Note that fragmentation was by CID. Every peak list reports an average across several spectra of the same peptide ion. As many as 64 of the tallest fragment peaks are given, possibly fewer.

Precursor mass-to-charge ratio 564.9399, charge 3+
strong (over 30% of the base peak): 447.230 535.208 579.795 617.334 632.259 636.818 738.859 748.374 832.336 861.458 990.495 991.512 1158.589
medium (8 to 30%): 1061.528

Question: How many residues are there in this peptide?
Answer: 15 residues.

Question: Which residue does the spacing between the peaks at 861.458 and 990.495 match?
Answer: Observed 129.037, residue mass 129.043, matched to glutamate (E).

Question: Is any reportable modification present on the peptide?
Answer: None.

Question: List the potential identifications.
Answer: TDFGNPAELMGLHYK
Conf.: firm

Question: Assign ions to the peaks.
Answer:
mz,ion
447.230,y3
617.334,y5
748.374,y6
861.458,y7
990.495,y8
1061.528,y9
1158.589,y10
579.795,y10++
636.818,y11++
738.859,y13++
535.208,b5
632.259,b6
832.336,b8
991.512,y8 13C

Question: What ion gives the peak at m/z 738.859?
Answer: Ion: y13++. m/z: 738.859. Corresponds to the last 13 residues (FGNPAELMGLHYK), charge 2+.

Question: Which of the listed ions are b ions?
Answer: b5, b6 and b8.

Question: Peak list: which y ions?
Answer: y3, y5, y6, y7, y8, y9, y10, y11 and y13.